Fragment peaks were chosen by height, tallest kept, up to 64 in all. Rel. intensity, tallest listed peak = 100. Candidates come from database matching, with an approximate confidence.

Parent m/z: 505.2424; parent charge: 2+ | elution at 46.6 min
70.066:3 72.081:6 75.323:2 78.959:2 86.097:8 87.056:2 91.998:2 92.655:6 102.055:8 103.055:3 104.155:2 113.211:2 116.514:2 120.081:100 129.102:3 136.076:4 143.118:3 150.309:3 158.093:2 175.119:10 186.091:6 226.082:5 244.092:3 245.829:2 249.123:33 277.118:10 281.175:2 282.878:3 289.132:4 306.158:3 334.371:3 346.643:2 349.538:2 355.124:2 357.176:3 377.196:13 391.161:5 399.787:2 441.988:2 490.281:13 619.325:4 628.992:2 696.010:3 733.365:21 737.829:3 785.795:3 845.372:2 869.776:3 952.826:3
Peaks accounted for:
ion	m/z
y1 +R	175.119
y2 +M	306.158
y3 +A	377.196
y4 +L	490.281
y5 +E	619.325
y6 +N	733.365
b2 +FE	277.118
b3 +N	391.161
y1-NH3	158.093
y2-NH3	289.132
a2	249.123
internal EN-H2O	226.082
internal EN	244.092
internal NEL	357.176
imm L/I	86.097
imm N	87.056
imm E	102.055
imm F	120.081
Candidate: FENELAMR (99%)
Monoisotopic mass: 1008.4699 Da
Precursor mass error: +0.4 ppm
Backbone bonds with an ion: 6 of 7
From protein: Keratin, type I cytoskeletal 13-like (LOC115575999, A0A671WEC4)
Residues: 188-195
Taxon: Sparus aurata
Measured neutral mass: 1008.470 Da
Stretches of unproven order: F1-E2

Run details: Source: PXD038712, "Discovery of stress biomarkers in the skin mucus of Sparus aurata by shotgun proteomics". Derived from Sparus aurata. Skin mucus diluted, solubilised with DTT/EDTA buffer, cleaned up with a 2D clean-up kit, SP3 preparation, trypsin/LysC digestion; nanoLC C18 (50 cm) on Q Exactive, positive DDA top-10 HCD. Conditions of this sample: material: skin mucus; treatment: hypoxia. Cleaved with trypsin. Instrument | Q Exactive.